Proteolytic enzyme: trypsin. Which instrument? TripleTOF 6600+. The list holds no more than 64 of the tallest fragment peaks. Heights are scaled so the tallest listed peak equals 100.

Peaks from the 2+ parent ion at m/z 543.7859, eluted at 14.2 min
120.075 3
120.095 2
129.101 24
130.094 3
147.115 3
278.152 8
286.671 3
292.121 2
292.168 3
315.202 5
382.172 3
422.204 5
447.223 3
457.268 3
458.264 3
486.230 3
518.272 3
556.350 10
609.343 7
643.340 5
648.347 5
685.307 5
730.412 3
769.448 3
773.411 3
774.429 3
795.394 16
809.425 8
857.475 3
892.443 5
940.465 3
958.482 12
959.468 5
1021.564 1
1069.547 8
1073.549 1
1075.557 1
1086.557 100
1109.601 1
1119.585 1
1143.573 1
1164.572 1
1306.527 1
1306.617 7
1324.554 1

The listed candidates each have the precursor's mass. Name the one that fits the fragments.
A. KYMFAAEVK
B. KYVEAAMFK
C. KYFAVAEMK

Answer: C (KYFAVAEMK).

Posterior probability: 0.99
Annotation: [(147.115, "y1"), (278.152, "y2"), (648.347, "y6"), (795.394, "y7"), (958.482, "y8"), (292.168, "b2"), (609.343, "b5"), (809.425, "b7"), (940.465, "b8"), (129.101, "y1-18"), (422.204, "b3-17")]